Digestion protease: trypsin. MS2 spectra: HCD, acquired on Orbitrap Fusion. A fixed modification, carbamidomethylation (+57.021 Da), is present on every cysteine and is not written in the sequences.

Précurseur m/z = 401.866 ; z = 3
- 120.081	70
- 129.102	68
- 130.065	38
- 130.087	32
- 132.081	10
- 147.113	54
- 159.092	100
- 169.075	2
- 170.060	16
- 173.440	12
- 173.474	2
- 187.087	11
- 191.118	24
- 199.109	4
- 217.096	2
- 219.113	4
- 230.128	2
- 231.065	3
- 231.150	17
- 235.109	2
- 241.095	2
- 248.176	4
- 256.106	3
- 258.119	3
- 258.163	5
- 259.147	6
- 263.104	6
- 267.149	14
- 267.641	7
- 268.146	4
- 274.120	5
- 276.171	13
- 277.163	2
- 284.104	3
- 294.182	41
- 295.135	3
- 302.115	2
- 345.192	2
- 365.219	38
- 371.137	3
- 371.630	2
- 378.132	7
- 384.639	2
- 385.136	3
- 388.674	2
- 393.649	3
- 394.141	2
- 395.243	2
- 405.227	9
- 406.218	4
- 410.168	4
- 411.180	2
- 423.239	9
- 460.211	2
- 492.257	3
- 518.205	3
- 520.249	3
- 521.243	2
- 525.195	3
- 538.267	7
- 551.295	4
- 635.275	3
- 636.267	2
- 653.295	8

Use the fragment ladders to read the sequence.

The neutral mass of the precursor (m/z 401.866, 3+) is 1202.576 Da.

y ladder, read from the C-terminal end, beginning with water plus a proton (19.018):
y1 147.113: +128.095 = K
y2 294.182: +147.069 = F
y3 365.219: +71.037 = A
y4 551.295: +186.076 = W
Spacing between the final y ion and MH+: 652.29 = an unread stretch

Start at 1.007 (a proton) and follow the b series from the N-terminus:
b2 276.171: +275.164 = maybe F + K; order not shown
b3 423.239: +147.068 = F
b4 538.267: +115.028 = D
b5 653.295: +115.028 = D

The steps fix [275.164 Da]FDDWAFK, where a mass stands for residues that they leave open.

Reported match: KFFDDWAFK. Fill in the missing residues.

275.164 = KF (calculated 275.163)
Peptide mass: 1202.576 Da (calculated).

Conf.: 0.99
Peaks accounted for: 159.092 immonium W, 120.081 immonium F, 129.102 y1-H2O, 147.113 y1, 294.182 y2, 365.219 y3, 130.087 y1-NH3, 191.118 internal AF-CO, 276.171 b2, 405.227 b3-H2O, 423.239 b3, 653.295 b5, 538.267 b4, 378.132 internal FDD, 267.641 y4-NH3++, 263.104 internal FD, 259.147 b2-NH3, 274.120 internal DW-CO, 258.163 b2-H2O, 551.295 y4, 219.113 internal AF, 248.176 a2, 410.168 internal FFD, 525.195 internal FFDD, 235.109 internal FD-CO, 521.243 b4-NH3, 395.243 a3, 302.115 internal DW, 636.267 b5-NH3